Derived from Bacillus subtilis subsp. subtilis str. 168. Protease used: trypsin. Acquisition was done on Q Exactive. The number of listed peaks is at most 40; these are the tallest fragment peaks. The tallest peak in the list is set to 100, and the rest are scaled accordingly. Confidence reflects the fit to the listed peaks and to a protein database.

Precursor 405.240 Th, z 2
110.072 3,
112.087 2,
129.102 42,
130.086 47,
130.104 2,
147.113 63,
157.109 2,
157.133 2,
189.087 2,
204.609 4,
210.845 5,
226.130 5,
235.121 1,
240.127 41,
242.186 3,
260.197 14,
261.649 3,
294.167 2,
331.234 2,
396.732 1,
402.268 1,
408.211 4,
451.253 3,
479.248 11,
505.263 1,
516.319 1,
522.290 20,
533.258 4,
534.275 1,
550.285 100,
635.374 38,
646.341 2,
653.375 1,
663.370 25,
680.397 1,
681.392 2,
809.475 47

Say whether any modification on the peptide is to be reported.
The answer is no.

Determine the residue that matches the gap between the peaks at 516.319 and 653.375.
Delta = 137.056; match: histidine (H) (residue mass 137.059).

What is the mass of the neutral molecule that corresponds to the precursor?
It comes to 808.465 Da, via (m/z − 1.00728) × 2.

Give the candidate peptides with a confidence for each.
RHNAAIK
Est. probability: 99%
Alternatives: none

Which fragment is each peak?
550.285,b5
147.113,y1
130.086,y1-17
809.475,parent
129.102,y1-18
240.127,b4^2+
635.374,a6
663.370,b6
522.290,a5
260.197,y2
479.248,b4
533.258,b5-17
408.211,b3
451.253,a4
110.072,imm H
242.186,y2-18
646.341,b6-17
331.234,y3
294.167,b2
130.104,y1-18 iso1
112.087,imm R-17
653.375,y6
396.732,parent-17^2+
516.319,y5
402.268,y4

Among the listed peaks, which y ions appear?
y1, y2, y3, y4, y5 and y6.

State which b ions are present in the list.
b2, b3, b4, b5 and b6.

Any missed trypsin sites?
The enzyme failed to cut after R1, giving a count of 1.